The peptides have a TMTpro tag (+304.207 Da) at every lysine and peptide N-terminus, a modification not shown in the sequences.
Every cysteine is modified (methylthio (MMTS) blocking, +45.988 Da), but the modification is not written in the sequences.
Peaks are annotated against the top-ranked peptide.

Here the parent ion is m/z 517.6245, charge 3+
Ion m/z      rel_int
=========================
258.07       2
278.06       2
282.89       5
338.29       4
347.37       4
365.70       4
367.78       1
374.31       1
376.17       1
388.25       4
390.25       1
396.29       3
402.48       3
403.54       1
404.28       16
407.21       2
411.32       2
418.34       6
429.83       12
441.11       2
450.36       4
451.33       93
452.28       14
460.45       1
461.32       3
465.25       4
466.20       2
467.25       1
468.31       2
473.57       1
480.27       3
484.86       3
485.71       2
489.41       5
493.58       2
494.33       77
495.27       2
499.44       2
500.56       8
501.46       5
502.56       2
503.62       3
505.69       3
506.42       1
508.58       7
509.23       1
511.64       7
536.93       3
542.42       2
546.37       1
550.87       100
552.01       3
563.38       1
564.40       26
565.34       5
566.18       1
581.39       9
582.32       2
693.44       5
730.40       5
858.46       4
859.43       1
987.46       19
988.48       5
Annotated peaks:
550.87  b6^2
451.33  y1
494.33  b5^2
564.40  y2
987.46  b5
452.28  y1 iso1
429.83  b4^2
581.39  b2
418.34  b1
988.48  b5 iso1
565.34  y2 iso1
693.44  y3
730.40  b3
858.46  b4
347.37  y3^2
411.32  y4^2
582.32  b2 iso1
859.43  b4 iso1
Top candidate: LYCQELK
Estimated confidence: 0.99
Molecular formula: C57[13C]14H117N11[15N]4O18S2 | Calculated monoisotopic mass: 1549.8494 Da | Error: +1.5 ppm | From protein: Guanine nucleotide-binding protein-like 3 (GNL3, Q9BVP2) | Location: 129-135 | Taxon: Homo sapiens | Precursor neutral mass: 1549.852 Da

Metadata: The sample comes from Homo sapiens. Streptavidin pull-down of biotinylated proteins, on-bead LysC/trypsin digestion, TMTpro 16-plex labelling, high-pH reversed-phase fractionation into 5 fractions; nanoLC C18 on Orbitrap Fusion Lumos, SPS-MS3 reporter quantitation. Sample conditions: strain: neuroblastoma cell line expressing inducible ALK-BirA*; material: cells; extract: streptavidin pull-down of biotinylated proteins. Proteolysis: trypsin. Instrument = Orbitrap Fusion Lumos; fragmentation = CID. Fragment m/z values are accurate only to about 0.5.